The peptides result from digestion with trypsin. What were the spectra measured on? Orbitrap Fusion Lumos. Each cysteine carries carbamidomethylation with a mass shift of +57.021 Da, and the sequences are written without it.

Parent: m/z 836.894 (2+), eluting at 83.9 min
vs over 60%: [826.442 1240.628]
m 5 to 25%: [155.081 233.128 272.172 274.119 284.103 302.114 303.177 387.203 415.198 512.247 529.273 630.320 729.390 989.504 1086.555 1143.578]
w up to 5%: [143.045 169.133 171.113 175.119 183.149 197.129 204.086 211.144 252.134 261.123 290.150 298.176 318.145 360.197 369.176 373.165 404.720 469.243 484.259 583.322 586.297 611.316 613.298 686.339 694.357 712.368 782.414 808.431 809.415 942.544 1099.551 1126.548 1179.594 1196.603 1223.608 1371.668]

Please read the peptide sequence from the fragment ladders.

At charge 2+, a precursor m/z of 836.894 gives a neutral mass of 1671.773 Da.

y series, C-terminal residue first, counted from water plus a proton (19.018):
y1 175.119: +156.101 = R
y2 303.177: +128.058 = Q
y4 529.273: +226.096 = a gap (could be E + P, in either order)
y5 630.320: +101.047 = T
y6 729.390: +99.070 = V
y7 826.442: +97.052 = P
y8 989.504: +163.062 = Y
y9 1086.555: +97.051 = P
y10 1143.578: +57.023 = G
y11 1240.628: +97.050 = P
y12 1371.668: +131.040 = M
From the last y ion up to MH+: 301.11 = a gap (could be D + W, in either order)

The steps fix <gap 301.11>MPGPYPVT<gap 226.096>QR, where a mass stands for residues that they leave open.

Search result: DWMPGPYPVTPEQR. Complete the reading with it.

The gap of 301.11 is DW, calculated 301.106.
The gap of 226.096 is PE, calculated 226.095.
The whole peptide comes to 1671.772 Da, against 1671.773 measured.

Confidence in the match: almost certain, 99%
Peak labels: 155.081: int PG; 169.133: int PV-28; 175.119: y1; 197.129: int PV; 233.128: int PY-28; 252.134: int PGP; 261.123: int PY; 274.119: a2; 284.103: b2-18; 298.176: int PVT; 302.114: b2; 303.177: y2; 318.145: int GPY; 404.720: y7-18^2; 415.198: y3-17; 512.247: y4-17; 529.273: y4; 611.316: int PGPYPV; 613.298: y5-17; 630.320: y5; 686.339: y12^2; 712.368: y6-17; 729.390: y6; 808.431: y7-18; 809.415: y7-17; 826.442: y7; 989.504: y8; 1086.555: y9; 1126.548: y10-17; 1143.578: y10; 1223.608: y11-17; 1240.628: y11; 1371.668: y12